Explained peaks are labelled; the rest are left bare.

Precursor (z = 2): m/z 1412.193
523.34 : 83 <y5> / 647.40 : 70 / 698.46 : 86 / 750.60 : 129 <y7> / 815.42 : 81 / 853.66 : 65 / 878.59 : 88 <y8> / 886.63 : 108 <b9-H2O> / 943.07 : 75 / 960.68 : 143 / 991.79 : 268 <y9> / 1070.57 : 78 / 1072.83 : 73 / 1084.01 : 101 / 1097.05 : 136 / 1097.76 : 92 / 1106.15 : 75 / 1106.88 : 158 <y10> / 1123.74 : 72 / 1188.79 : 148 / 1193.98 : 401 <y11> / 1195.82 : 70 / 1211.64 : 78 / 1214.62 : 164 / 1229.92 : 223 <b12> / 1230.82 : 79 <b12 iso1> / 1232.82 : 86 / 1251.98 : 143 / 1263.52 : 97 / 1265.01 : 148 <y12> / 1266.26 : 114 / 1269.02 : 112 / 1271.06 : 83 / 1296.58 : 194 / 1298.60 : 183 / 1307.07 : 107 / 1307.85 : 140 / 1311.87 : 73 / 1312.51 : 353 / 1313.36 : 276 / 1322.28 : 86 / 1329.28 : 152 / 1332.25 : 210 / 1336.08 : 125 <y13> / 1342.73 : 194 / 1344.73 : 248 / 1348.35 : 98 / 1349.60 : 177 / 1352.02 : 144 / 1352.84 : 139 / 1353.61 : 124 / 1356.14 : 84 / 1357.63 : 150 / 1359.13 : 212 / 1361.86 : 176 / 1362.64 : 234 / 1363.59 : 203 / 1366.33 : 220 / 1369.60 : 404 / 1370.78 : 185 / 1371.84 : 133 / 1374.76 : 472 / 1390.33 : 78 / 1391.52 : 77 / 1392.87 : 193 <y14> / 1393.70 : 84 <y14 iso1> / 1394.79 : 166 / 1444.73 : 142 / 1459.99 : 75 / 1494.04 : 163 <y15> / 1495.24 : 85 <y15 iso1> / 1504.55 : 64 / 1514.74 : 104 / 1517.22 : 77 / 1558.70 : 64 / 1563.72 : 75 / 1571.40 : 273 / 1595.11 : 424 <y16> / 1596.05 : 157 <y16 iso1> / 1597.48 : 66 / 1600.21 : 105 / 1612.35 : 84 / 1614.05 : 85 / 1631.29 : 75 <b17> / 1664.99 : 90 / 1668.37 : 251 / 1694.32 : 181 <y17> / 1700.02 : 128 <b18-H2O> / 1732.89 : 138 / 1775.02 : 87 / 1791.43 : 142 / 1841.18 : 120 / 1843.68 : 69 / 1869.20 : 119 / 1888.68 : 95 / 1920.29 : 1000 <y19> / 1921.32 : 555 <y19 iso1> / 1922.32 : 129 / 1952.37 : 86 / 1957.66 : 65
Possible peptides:
#1 AAEEIVFGSPEVTTGAASDLQQVASM[Oxidation]AK (0.99)
Elemental formula: C120H195N31O45S; Calculated monoisotopic mass: 2822.3644 Da; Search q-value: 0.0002; Residues the ladder does not order: A1-S9, P10-E11, Q22-V23, A24-K28

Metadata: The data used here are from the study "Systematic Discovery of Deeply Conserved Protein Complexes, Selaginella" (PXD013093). The sample originates from Selaginella moellendorffii. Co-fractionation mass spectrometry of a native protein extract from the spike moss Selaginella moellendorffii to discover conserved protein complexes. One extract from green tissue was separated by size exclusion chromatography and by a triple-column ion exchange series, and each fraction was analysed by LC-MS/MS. The sample: run type: fraction series; material: green tissue; extract: native protein extract, size exclusion chromatography; fraction: SEC fraction 12. Protein cleavage by trypsin. Instrument of acquisition: Orbitrap Fusion Lumos. Low-resolution MS/MS; allow 0.5 m/z on fragment masses.